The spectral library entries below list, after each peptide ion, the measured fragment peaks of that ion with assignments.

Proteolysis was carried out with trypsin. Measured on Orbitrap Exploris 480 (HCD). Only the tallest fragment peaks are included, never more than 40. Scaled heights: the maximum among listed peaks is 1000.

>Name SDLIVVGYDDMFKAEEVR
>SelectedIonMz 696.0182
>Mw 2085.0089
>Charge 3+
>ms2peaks
120.082 <137> "immonium F"
129.103 <192>
136.077 <145> "immonium Y"
171.151 <154>
175.120 <158> "y1"
185.166 <181>
199.183 <154>
203.068 <152> "b2"
212.105 <130>
274.190 <222> "y2"
316.152 <833> "b3"
341.147 <279>
415.223 <105>
429.238 <215> "b4"
455.217 <124>
472.245 <354>
532.274 <121> "y4"
547.310 <112>
562.784 <118> "y9 2+"
565.269 <98>
603.317 <276> "y5"
616.346 <97>
620.295 <119> "y10 2+"
660.401 <121>
701.831 <131> "y11 2+"
730.335 <1000> "y12 2+"
731.384 <220>
773.478 <100>
779.869 <809> "y13 2+"
788.425 <98>
829.402 <584> "y14 2+"
878.480 <250> "y7"
885.952 <134> "y15 2+"
889.473 <102>
901.535 <146>
1009.532 <155> "y8"
1124.554 <94> "y9"
1125.536 <105>
1239.580 <156> "y10"
1459.662 <161> "y12"
Estimated confidence: almost certain